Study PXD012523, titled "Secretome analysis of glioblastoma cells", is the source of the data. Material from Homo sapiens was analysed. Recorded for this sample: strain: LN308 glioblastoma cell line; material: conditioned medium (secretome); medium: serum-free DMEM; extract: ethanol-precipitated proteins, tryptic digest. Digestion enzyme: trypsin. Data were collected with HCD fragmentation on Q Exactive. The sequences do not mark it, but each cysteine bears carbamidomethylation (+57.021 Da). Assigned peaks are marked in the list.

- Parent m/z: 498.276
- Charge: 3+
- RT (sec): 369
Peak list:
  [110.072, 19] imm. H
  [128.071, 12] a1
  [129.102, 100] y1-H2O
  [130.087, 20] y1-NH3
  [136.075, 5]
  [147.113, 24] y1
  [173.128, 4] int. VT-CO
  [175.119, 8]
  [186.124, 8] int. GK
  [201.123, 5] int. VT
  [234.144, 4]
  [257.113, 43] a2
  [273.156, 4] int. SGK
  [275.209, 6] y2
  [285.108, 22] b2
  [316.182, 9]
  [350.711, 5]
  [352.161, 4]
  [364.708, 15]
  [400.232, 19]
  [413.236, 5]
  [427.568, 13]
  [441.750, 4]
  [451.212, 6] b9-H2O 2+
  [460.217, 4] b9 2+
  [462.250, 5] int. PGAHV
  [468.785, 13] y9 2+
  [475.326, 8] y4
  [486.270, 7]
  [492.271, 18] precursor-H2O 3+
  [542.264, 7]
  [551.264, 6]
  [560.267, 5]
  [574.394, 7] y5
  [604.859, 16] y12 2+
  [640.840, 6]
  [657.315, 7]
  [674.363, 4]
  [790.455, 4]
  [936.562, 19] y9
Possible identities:
* (+26)-EESGKPGAHVTVKK (high)
Mods: an acetaldehyde adduct on the N-terminus | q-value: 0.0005 | Taxon: Homo sapiens | Residues whose order the peaks leave open: E1-E2, S3-K5, P6-H9, T11-V12